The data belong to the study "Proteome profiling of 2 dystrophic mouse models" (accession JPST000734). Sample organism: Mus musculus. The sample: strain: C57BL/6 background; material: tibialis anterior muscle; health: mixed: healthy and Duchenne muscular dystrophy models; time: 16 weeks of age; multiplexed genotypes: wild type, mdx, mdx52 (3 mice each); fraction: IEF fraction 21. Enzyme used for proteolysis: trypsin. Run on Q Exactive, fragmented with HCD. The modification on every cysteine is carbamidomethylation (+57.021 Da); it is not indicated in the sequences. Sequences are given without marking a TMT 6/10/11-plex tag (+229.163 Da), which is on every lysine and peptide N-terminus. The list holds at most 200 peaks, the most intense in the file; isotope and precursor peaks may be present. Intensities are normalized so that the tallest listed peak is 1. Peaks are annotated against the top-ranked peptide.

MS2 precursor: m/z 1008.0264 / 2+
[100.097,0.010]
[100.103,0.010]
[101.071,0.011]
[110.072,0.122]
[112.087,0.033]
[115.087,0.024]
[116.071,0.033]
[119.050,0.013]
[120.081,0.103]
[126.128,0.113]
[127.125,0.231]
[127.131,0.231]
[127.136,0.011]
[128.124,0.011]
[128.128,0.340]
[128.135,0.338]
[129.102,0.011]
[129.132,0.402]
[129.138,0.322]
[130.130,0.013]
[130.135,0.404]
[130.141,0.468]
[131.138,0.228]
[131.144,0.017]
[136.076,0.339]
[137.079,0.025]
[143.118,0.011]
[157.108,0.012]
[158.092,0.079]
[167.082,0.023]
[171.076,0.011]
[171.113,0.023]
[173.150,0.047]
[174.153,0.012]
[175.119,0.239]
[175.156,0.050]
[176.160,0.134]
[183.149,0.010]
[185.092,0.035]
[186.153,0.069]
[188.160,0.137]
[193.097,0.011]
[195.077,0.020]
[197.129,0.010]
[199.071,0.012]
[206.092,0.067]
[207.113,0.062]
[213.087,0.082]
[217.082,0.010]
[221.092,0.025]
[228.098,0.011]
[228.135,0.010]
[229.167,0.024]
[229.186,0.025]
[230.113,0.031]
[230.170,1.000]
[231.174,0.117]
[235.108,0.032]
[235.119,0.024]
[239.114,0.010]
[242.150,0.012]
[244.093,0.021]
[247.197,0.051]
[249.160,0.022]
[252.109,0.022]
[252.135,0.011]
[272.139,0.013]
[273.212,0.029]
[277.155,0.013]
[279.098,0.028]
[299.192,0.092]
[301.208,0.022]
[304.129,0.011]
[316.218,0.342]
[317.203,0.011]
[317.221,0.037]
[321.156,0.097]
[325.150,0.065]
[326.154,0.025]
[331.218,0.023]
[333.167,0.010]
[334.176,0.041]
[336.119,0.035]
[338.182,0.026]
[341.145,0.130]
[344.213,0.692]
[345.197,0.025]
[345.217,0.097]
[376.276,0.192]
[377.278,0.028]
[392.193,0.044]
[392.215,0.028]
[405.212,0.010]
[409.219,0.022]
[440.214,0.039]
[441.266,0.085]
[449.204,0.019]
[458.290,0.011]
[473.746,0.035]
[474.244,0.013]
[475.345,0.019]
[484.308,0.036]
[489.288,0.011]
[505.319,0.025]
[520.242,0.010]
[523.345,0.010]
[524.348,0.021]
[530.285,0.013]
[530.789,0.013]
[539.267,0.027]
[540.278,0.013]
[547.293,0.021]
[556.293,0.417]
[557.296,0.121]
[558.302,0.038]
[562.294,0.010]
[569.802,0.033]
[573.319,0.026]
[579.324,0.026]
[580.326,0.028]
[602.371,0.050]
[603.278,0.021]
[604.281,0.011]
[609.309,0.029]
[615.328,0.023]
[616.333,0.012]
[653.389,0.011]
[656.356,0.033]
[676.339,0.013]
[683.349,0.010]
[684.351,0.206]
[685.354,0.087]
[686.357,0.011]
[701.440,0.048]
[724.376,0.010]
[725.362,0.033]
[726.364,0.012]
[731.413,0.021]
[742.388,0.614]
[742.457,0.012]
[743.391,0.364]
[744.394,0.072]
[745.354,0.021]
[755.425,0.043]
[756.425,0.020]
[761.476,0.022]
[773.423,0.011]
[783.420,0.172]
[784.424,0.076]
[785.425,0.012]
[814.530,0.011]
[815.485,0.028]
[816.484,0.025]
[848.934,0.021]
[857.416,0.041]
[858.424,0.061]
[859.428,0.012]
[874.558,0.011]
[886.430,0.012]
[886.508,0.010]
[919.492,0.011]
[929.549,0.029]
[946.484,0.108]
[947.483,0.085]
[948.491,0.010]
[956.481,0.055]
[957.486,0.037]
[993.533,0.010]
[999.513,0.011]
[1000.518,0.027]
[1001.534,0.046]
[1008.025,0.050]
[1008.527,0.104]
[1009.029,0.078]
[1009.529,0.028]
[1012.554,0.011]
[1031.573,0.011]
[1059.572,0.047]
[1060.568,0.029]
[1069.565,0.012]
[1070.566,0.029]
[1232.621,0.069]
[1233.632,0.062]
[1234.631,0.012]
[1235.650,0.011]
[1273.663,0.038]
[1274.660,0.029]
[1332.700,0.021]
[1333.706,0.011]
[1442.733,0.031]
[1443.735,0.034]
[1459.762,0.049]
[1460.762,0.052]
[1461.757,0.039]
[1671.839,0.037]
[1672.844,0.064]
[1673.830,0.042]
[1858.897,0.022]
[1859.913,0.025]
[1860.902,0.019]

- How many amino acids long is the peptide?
  Length: 15 residues.

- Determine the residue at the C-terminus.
  Arginine, i.e. R.

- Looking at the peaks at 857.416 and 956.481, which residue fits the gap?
  Here the gap is 99.065, a match for valine (V) with its residue mass of 99.068.

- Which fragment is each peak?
  m/z 101.071: immonium Q
m/z 112.087: immonium R-NH3
m/z 126.128: reporter ion
m/z 127.125: reporter ion
m/z 127.131: reporter ion
m/z 127.136: reporter ion
m/z 128.124: reporter ion
m/z 128.128: reporter ion
m/z 128.135: reporter ion
m/z 129.132: reporter ion
m/z 129.138: reporter ion
m/z 130.130: reporter ion
m/z 130.135: reporter ion
m/z 130.141: reporter ion
m/z 131.138: reporter ion
m/z 131.144: reporter ion
m/z 136.076: immonium Y
m/z 137.079: immonium Y+i
m/z 143.118: int. GL-CO
m/z 157.108: y1-H2O
m/z 158.092: y1-NH3
m/z 171.113: int. GL
m/z 175.119: y1
m/z 185.092: int. PD-CO
m/z 193.097: int. YG-CO
m/z 207.113: int. AY-CO
m/z 213.087: int. PD
m/z 221.092: int. YG
m/z 228.135: int. QV
m/z 230.170: intact tag
m/z 231.174: intact tag+i
m/z 235.108: int. AY
m/z 242.150: int. GLA
m/z 244.093: int. DQ
m/z 249.160: int. YL-CO
m/z 277.155: int. YL
m/z 279.098: int. DY
m/z 316.218: a1
m/z 317.221: a1+i
m/z 321.156: y2-NH3
m/z 334.176: int. YGL
m/z 336.119: int. DYG
m/z 338.182: y2
m/z 341.145: int. PDQ
m/z 344.213: b1
m/z 345.217: b1+i
m/z 392.193: y3-NH3
m/z 405.212: int. YGLA
m/z 409.219: y3
m/z 440.214: int. PDQV
m/z 441.266: b2
m/z 449.204: int. DYGL
m/z 539.267: b3-NH3
m/z 556.293: b3
m/z 557.296: b3+i
m/z 558.302: b3+2i
m/z 562.294: y5-NH3
m/z 579.324: y5
m/z 603.278: int. PDQVY
m/z 604.281: int. PDQVY+i
m/z 656.356: a4
m/z 684.351: b4
m/z 685.354: b4+i
m/z 686.357: b4+2i
m/z 725.362: y6-NH3
m/z 726.364: y6-NH3+i
m/z 742.388: y6
m/z 743.391: y6+i
m/z 744.394: y6+2i
m/z 755.425: a5
m/z 756.425: a5+i
m/z 783.420: b5
m/z 784.424: b5+i
m/z 785.425: b5+2i
m/z 857.416: y7
m/z 946.484: b6
m/z 947.483: b6+i
m/z 948.491: b6+2i
m/z 956.481: y8
m/z 957.486: y8+i
m/z 999.513: prec-NH3^2
m/z 1008.025: prec^2
m/z 1008.527: prec^2+i
m/z 1009.029: prec^2+2i
m/z 1009.529: prec^2+3i
m/z 1031.573: a7
m/z 1059.572: b7
m/z 1060.568: b7+i
m/z 1069.565: y9
m/z 1232.621: y10
m/z 1233.632: y10+i
m/z 1234.631: y10+2i
m/z 1273.663: b9
m/z 1274.660: b9+i
m/z 1442.733: y12-NH3
m/z 1443.735: y12-NH3+i
m/z 1459.762: y12
m/z 1460.762: y12+i
m/z 1461.757: y12+2i
m/z 1671.839: y14
m/z 1672.844: y14+i

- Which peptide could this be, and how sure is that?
  NPDQVYLVDYGLAYR
Probability: 99%
Lower-ranked matches: none found

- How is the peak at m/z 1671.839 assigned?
  The peak at m/z 1671.839 is assigned to y14, which represents the last 14 residues (PDQVYLVDYGLAYR), charge 1+.

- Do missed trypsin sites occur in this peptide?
  It has none.